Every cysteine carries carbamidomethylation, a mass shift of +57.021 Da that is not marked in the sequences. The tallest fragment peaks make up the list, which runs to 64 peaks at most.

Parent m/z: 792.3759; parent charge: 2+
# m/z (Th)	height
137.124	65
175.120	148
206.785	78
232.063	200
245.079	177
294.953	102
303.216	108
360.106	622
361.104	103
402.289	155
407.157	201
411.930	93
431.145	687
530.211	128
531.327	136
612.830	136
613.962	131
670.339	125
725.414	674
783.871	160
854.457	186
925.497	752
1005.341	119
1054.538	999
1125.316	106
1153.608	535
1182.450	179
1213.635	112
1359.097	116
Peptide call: DEDAVEAEGHEVKR
Estimated confidence: almost certain, 99%
PTMs: none | Calculated monoisotopic mass: 1582.7223 Da | Mass error: +9.4 ppm | Explained intensity: 81% | Bond coverage: 11 of 13 | Protein: Serine/threonine-protein phosphatase 4 regulatory subunit 2 (PPP4R2, Q9NY27) | Protein positions: 234-247 | Species: Homo sapiens | Neutral mass: 1582.737 Da
Explained peaks: [(175.120, "y1"), (245.079, "b2"), (303.216, "y2"), (360.106, "b3"), (402.289, "y3"), (431.145, "b4"), (530.211, "b5"), (531.327, "y4"), (612.830, "y11²⁺"), (670.339, "y12²⁺"), (725.414, "y6"), (783.871, "p-NH3²⁺"), (854.457, "y7"), (925.497, "y8"), (1054.538, "y9"), (1153.608, "y10"), (1182.450, "b11")]

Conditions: This sample is of Homo sapiens origin. Precursors were fragmented using HCD.